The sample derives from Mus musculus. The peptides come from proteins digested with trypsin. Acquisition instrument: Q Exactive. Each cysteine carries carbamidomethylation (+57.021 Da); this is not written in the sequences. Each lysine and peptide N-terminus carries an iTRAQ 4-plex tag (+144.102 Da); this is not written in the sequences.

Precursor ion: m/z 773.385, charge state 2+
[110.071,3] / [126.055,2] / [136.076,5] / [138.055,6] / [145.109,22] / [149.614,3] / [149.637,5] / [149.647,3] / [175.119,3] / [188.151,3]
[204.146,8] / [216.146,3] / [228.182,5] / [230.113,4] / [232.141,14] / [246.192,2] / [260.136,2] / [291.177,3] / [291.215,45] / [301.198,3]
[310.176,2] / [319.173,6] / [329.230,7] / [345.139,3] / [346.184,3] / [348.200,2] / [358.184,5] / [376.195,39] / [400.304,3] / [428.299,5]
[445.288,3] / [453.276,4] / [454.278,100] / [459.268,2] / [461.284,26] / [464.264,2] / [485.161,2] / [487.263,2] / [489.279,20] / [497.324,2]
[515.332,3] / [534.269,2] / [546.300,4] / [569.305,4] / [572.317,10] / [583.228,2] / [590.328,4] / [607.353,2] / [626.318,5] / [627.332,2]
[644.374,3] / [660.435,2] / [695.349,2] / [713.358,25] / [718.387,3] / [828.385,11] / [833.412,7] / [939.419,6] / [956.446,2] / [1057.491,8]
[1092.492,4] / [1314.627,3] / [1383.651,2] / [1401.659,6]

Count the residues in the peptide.
Number of residues: 12.

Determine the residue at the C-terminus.
Lysine [K].

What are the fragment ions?
136.076: imm. Y, 145.109: intact tag, 204.146: a1, 230.113: internal-TQ, 232.141: b1, 291.177: a2, 291.215: y1, 319.173: b2, 345.139: internal-TQD, 348.200: a3, 358.184: b3-H2O, 376.195: b3, 454.278: y2, 461.284: a4, 489.279: b4, 569.305: y3, 572.317: b5-H2O, 590.328: b5, 695.349: y5-H2O, 713.358: y5, 718.387: b6, 828.385: y6, 833.412: b7, 939.419: y7-NH3, 956.446: y7, 1057.491: y8, 1092.492: b10, 1314.627: y11

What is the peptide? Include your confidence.
  SSGLTQDSGDYK [99%]

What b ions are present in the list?
b1, b2, b3, b4, b5, b6, b7 and b10.

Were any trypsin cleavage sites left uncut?
The peptide contains none.

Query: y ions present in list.
y1, y2, y3, y5, y6, y7, y8 and y11.

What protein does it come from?
SPEM family member 3 (Spem3, A0A1B0GT45), residues 945 to 956.